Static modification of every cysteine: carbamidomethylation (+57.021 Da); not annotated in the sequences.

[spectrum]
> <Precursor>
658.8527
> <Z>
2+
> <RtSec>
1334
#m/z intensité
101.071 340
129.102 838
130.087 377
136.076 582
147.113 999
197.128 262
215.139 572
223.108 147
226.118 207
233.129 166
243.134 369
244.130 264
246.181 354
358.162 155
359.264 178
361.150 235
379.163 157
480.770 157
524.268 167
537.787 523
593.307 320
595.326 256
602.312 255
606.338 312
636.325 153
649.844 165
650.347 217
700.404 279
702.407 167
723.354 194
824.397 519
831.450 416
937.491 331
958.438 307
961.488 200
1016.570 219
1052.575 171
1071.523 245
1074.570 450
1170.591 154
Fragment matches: {"y1+ +K": 147.11, "y2+ +V": 246.18, "y3+ +L": 359.26, "y6+ +DVE": 702.41, "y7+ +E": 831.45, "y9+ +DK": 1074.57, "y9++": 537.79, "y10++ +E": 602.31, "b2+ +LE": 243.13, "b3+ +D": 358.16, "b8+": 958.44, "b9+ +L": 1071.52, "b10+ +V": 1170.59, "y1-H2O+": 129.10, "y1-NH3+": 130.09, "y10-H2O++": 593.31, "a2+": 215.14, "precursor-H2O++": 649.84, "precursor-NH3++": 650.35, "DK internal": 244.13}
Proposed peptides:
1. LEDKEDVELVK | almost certain, 99%
Precursor mass error: +2.8 ppm
Intensity explained: 59%
Bonds covered: 8 of 10
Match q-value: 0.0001
Source protein: Glutamate synthase [NADH] (PSYICH_LOCUS5645, A0A9P0GCQ0)
Protein positions: 1445-1455
Organism: Psylliodes chrysocephalus
Probable second peptide in the scan: YSQLTSSSLDSK (2+), giving b3+ 379.16, y6+ 636.33, y7+ 723.35, y8+ 824.40, y9+ 937.49

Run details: Taxonomy: Psylliodes chrysocephalus. Sample conditions: material: whole body, adult females (pool of 4). Enzyme used for proteolysis: trypsin. Instrument: Q Exactive (fragmentation by HCD).